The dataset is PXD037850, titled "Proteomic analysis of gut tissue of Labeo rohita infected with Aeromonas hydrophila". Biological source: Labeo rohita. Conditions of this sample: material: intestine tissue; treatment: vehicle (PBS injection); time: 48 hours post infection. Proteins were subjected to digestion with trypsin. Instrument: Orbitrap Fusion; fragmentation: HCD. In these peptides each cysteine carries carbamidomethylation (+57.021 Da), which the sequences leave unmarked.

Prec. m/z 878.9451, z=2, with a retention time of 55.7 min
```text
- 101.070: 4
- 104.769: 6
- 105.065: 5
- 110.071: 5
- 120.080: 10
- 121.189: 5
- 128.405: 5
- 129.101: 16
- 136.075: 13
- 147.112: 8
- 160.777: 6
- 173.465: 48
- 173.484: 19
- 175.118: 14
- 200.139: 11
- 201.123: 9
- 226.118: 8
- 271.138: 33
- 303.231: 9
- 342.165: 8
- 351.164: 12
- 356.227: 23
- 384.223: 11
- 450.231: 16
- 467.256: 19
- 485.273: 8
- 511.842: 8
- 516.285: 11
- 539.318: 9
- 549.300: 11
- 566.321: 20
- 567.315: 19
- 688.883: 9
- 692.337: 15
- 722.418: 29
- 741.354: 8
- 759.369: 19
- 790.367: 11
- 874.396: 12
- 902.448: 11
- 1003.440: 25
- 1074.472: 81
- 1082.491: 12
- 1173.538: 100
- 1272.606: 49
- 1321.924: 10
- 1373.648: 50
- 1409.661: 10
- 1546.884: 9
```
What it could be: {"VGNLTVVAEDQDNLNR": 0.99}
Modified residues: none; Monoisotopic mass: 1755.8751 Da; Mass error: +0.3 ppm; Bonds covered: 10 of 15; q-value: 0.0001; Protein match: Aspartate aminotransferase (ROHU_030563, A0A498LHI8); Protein positions: 265-280
Peak assignments: 101.070 (imm Q), 129.101 (a2), 175.118 (y1), 201.123 (internal-TV), 271.138 (b3), 356.227 (a4), 384.223 (b4), 467.256 (b5-H2O), 485.273 (b5), 516.285 (y4), 566.321 (b6-H2O), 567.315 (b6-NH3), 741.354 (y6-H2O), 759.369 (y6), 874.396 (y7), 1003.440 (y8), 1074.472 (y9), 1173.538 (y10), 1272.606 (y11), 1373.648 (y12)